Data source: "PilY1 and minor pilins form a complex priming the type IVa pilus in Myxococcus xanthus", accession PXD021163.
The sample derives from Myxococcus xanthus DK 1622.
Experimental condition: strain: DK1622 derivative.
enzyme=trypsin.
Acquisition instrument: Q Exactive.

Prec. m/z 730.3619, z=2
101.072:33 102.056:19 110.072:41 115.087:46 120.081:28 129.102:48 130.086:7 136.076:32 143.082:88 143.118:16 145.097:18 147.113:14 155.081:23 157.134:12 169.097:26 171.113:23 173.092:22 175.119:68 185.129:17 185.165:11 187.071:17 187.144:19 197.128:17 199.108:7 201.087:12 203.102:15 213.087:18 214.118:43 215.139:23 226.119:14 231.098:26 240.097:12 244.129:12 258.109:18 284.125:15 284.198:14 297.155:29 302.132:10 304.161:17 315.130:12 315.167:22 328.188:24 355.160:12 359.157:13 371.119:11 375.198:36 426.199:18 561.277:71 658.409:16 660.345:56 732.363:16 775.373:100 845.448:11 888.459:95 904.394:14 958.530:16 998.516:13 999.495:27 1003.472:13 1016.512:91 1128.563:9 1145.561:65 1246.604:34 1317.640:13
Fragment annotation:
175.119,y1
304.161,y2
375.198,y3
561.277,y4
660.345,y5
775.373,y6
888.459,y7
1016.512,y8
1145.561,y9
1246.604,y10
1317.640,y11
143.082,b2
214.118,b3
315.167,b4
999.495,y8-17
297.155,b4-18
426.199,b5-18
115.087,a2
145.097,int(AT-28)
155.081,int(AT-18)
173.092,int(AT)
201.087,int(AE)
203.102,int(TE-28)
213.087,int(TE-18)
226.119,int(AAT-18)
231.098,int(TE)
240.097,int(EQ-18)
244.129,int(AAT)
258.109,int(EQ)
284.125,int(ATE-18)
302.132,int(ATE)
328.188,int(LDV)
359.157,int(TEQ)
101.072,Q immonium
102.056,E immonium
Match: AAATEQLDVWAER
Confidence: 99%
Also possible: none found
PTMs: none
Monoisotopic mass: 1458.7103 Da
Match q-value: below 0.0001
Organism: Myxococcus xanthus
Neutral mass: 1458.709 Da